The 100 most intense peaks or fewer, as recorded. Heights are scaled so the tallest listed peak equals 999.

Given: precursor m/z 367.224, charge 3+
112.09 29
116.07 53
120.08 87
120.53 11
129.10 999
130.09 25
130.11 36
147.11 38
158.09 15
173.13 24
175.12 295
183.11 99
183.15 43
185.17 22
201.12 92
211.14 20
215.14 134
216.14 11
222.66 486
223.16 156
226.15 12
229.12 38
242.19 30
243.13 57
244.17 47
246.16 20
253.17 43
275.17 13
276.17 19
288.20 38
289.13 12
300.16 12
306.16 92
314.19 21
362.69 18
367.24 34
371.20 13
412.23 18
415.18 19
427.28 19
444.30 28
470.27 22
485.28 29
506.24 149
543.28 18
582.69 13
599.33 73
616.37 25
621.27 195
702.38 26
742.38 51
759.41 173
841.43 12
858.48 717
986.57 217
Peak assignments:
m/z 112.09: imm. R-NH3
m/z 158.09: y1-NH3
m/z 175.12: y1
m/z 242.19: b2
m/z 858.48: y7
Best hit: KINDKNIVR [65%]

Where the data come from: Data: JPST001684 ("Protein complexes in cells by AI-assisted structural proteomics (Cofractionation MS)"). The sample originates from Bacillus subtilis subsp. subtilis str. 168. Recorded for this sample: strain: 168. Protein digestion was performed with trypsin. The peptides were measured on Q Exactive.